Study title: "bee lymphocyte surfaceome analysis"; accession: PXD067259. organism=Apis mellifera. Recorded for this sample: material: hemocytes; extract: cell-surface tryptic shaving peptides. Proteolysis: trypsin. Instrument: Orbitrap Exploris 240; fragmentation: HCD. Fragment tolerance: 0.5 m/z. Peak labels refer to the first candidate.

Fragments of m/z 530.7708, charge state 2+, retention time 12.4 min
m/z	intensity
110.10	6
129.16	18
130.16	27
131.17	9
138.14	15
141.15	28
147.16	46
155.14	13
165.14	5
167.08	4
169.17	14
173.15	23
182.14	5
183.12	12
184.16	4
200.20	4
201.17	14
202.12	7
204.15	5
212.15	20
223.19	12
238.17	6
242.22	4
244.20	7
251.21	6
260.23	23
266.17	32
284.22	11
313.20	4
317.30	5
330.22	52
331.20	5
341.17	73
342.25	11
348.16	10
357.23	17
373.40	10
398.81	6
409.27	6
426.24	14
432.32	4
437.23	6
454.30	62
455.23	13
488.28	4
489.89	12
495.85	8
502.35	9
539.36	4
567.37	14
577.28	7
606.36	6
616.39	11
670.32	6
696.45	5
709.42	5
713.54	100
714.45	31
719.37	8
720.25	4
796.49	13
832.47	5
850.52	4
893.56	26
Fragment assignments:
m/z 147.16: y1+ +K
m/z 260.23: y2+ +I
m/z 373.40: y3+ +I
m/z 502.35: y4+ +E
m/z 616.39: y5+ +N
m/z 713.54: y6+ +P
m/z 357.23: y6++
m/z 201.17: b2+ +EA
m/z 348.16: b3+ +M(ox)
m/z 129.16: y1-H2O+
m/z 130.16: y1-NH3+
m/z 242.22: y2-H2O+
m/z 696.45: y6-NH3+
m/z 183.12: b2-H2O+
m/z 330.22: b3-H2O+
m/z 670.32: b6-H2O+
m/z 173.15: a2+
m/z 714.45: y6+ isotope
Match: EAM(ox)PNEIIK 99%
Mods: oxidation on M3; Share of listed intensity explained: 44%; Bonds covered: 7 of 8; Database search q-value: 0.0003; Protein match: Hemocytin isoform X1 (LOC411597, A0A7M7GRN2); Neutral mass: 1059.527 Da; Stretches of unproven order: E1-A2